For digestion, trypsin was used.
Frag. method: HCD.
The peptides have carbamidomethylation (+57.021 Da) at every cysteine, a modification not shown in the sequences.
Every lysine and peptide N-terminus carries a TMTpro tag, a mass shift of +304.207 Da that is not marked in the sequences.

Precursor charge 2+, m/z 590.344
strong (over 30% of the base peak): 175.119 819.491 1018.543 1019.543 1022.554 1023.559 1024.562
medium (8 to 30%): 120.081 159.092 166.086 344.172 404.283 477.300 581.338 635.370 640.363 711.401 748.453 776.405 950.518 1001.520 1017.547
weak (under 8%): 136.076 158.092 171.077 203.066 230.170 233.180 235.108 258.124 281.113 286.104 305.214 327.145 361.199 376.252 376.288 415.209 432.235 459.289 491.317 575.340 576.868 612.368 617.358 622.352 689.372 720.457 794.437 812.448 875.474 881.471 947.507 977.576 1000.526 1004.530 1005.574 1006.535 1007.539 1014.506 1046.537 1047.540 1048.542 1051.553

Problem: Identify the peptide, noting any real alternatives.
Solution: VSGSLAWR
Posterior probability: 0.99
Alternative assignments: nothing close

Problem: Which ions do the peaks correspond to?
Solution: y1 = 175.119; y2 = 361.199; y3 = 432.235; y6 = 689.372; y7 = 776.405; b1 = 404.283; b2 = 491.317; b4 = 635.370; b5 = 748.453; b6 = 819.491; b7 = 1005.574; y1-NH3 = 158.092; y2-NH3 = 344.172; y3-NH3 = 415.209; b4-H2O = 617.358; a1 = 376.288; a5 = 720.457; a7 = 977.576; precursor-H2O++ = 581.338; immonium W = 159.092; tag ion = 305.214

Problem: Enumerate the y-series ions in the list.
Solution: y1, y2, y3, y6 and y7.